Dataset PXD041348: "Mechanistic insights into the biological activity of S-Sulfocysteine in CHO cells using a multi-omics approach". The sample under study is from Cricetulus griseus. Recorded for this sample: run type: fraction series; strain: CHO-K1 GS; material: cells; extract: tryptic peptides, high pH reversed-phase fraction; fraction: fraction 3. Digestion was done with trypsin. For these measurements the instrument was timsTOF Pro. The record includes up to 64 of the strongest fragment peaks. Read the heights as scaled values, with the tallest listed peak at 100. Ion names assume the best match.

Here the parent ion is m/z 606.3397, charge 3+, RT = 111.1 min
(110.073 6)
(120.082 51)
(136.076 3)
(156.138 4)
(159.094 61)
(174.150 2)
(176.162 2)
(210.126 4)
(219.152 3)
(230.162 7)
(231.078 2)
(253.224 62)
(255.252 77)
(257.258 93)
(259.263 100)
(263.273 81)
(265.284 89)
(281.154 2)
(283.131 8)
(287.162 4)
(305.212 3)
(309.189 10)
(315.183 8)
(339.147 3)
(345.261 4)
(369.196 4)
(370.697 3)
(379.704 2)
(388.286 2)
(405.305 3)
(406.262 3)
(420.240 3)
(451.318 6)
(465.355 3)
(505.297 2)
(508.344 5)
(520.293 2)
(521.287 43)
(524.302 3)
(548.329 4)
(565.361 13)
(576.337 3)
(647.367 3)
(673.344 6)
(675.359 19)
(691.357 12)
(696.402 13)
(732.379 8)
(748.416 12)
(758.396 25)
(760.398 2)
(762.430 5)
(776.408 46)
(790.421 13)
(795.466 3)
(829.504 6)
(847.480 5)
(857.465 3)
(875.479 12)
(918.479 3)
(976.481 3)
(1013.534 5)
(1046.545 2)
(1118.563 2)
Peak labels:
120.082: imm. F
305.212: whole tag
406.262: b1
451.318: y1
521.287: b2
548.329: y2-NH3
565.361: y2
647.367: a4
675.359: b4
696.402: y3
748.416: a5
758.396: b5-H2O
776.408: b5
795.466: y4
847.480: a6
857.465: b6-H2O
875.479: b6
Best candidate: [TMTpro]-TDPGTVFVMNK[TMTpro] (confidence 0.99)
Precursor mass error: -4.2 ppm
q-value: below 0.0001
Order taken from the database: P3-G4